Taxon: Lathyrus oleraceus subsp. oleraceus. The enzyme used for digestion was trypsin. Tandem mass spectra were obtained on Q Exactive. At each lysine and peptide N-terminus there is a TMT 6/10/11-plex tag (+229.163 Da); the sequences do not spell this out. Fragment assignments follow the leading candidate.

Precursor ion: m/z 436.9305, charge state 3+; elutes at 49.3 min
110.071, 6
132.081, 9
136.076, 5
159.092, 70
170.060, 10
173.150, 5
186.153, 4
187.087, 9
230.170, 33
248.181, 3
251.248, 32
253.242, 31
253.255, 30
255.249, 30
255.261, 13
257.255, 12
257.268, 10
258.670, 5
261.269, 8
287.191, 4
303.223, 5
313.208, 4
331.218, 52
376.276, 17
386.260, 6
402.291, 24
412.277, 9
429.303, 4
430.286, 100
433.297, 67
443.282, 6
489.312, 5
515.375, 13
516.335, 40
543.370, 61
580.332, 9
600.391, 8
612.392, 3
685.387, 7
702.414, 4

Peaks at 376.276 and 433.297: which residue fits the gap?
The interval measures 57.021 and matches glycine (G), residue mass 57.021.

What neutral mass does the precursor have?
Result 1307.770 Da; calc: (m/z − 1.00728) × 3.

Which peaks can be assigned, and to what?
mz,ion
159.09,W immonium
230.17,tag ion
303.22,a1
331.22,b1
376.28,y1
402.29,a2
412.28,b2-H2O
430.29,b2
433.30,y2
515.38,a3
516.34,y3-CH4SO
543.37,b3
580.33,y3
702.41,y4-CH4SO

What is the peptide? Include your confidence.
TVIWM[+15.9949]GK (confidence 99%)

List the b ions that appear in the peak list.
b1, b2 and b3.